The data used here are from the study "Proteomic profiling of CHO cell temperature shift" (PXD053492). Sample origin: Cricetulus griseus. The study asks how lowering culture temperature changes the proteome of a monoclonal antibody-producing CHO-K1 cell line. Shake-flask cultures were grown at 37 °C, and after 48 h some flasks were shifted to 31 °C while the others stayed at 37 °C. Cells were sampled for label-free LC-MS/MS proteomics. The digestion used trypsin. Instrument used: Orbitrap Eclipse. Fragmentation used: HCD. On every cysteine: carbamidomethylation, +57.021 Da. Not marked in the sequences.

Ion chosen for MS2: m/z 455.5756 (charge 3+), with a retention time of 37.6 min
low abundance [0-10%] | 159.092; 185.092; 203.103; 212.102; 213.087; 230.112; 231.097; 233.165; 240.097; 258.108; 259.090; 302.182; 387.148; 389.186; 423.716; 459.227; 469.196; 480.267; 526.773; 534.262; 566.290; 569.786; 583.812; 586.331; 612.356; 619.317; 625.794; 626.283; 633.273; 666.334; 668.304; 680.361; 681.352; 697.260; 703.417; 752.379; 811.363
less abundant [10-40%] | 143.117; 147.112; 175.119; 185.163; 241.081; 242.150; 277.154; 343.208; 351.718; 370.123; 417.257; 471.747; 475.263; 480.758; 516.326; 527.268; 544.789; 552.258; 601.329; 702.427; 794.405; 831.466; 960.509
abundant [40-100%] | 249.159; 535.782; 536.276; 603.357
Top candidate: YLQEEVSVNRK
Assignment confidence: 99%
Formula: C59H97N17O20 | Theoretical neutral mass: 1363.7096 Da | Precursor mass error: -3.4 ppm | Explained intensity: 66% | Measured neutral mass: 1363.705 Da | Residues the ladder does not order: N9-R10
Interpreted peaks:
147.11: y1
230.11: QE-CO internal
231.10: EE-CO internal
240.10: QE-H2O internal
241.08: EE-H2O internal
242.15: LQ internal
249.16: a2
258.11: QE internal
259.09: EE internal
277.15: b2
302.18: y5++
351.72: y6++
387.15: QEE internal
417.26: y3
480.76: y8++
516.33: y4
534.26: b4
535.78: y9-H2O++
536.28: y9-NH3++
544.79: y9++
586.33: y5-NH3
601.33: y10++
603.36: y5
702.43: y6
831.47: y7
960.51: y8